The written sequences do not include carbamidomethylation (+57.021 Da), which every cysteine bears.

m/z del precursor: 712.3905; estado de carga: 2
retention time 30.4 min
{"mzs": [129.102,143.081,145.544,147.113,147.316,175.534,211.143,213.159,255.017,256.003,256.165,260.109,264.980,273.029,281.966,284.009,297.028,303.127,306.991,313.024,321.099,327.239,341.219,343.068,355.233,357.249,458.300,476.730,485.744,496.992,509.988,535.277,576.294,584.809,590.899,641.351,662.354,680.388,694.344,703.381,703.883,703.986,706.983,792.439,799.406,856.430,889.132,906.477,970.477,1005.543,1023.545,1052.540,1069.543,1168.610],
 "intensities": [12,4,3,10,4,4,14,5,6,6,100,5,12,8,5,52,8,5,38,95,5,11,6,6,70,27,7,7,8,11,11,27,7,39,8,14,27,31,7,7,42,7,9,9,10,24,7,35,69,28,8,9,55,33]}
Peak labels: 147.11 y1 +K, 357.25 y3 +PL, 458.30 y4 +T, 662.35 y6 +GM[+15.9949], 799.41 y7 +H, 856.43 y8 +G, 970.48 y9 +N, 485.74 y9++, 1069.54 y10 +V, 535.28 y10++, 1168.61 y11 +V, 584.81 y11++, 641.35 y12++ +I, 143.08 b2 +AA, 256.17 b3 +I, 355.23 b4 +V, 129.10 y1-H2O, 792.44 y8-CH4SO, 906.48 y9-CH4SO, 1005.54 y10-CH4SO, 576.29 y11-NH3++, 327.24 a4, 680.39 prec-CH4SO++, 703.38 prec-H2O++, 703.88 prec-NH3++, 211.14 int(PL), 213.16 int(IV)
Putative peptide: AAIVVNGHGM[+15.9949]TPLK (0.99)
Mods: oxidation on M10; Calculated monoisotopic mass: 1422.7653 Da; Cleavages seen: 10 of 13; Taxon: Homo sapiens; Order taken from the database: G9-M10, P12-L13

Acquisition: Derived from Homo sapiens. Protease: trypsin. Ion dissociation was performed by HCD.